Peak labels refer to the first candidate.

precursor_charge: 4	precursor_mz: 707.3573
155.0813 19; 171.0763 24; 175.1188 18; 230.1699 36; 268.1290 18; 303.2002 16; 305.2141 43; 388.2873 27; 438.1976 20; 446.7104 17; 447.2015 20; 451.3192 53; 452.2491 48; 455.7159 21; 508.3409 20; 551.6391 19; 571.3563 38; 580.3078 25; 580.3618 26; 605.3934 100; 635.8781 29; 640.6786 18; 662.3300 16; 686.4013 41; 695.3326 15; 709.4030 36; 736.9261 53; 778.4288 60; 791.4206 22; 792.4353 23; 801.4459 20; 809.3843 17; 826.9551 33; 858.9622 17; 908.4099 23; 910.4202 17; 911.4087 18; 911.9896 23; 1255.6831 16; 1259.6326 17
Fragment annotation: 451.32 (y1); 580.36 (y2); 709.40 (y3); 571.36 (y4 2+); 635.88 (y5 2+); 686.40 (y6 2+); 736.93 (y7 2+); 801.45 (y8 2+); 858.96 (y9 2+); 452.25 (b1); 580.31 (b2); 809.38 (b4); 910.42 (b5); 792.44 (y8-H2O 2+); 305.21 (cleaved tag)
Rank 1: (tmtpro)-M(ox)QNDTAEN(deam)ETTEK(tmtpro)EEK(tmtpro)
Assignment confidence: 95%
Modifications: a TMTpro tag on the N-terminus, oxidation on M1, deamidation on N8, a TMTpro tag on K13 and a TMTpro tag on K16; Elemental formula: C98[13C]21H195N23[15N]6O46S; Calculated monoisotopic mass: 2825.4058 Da; Precursor error: -2.0 ppm; Bonds covered: 13 of 15; From protein: Caldesmon (CALD1, Q05682); Residues: 137-152

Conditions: Sample source (organism): Homo sapiens. The peptides result from digestion with trypsin. The peptide ions were fragmented by HCD; the mass spectrometer was Orbitrap Exploris 480.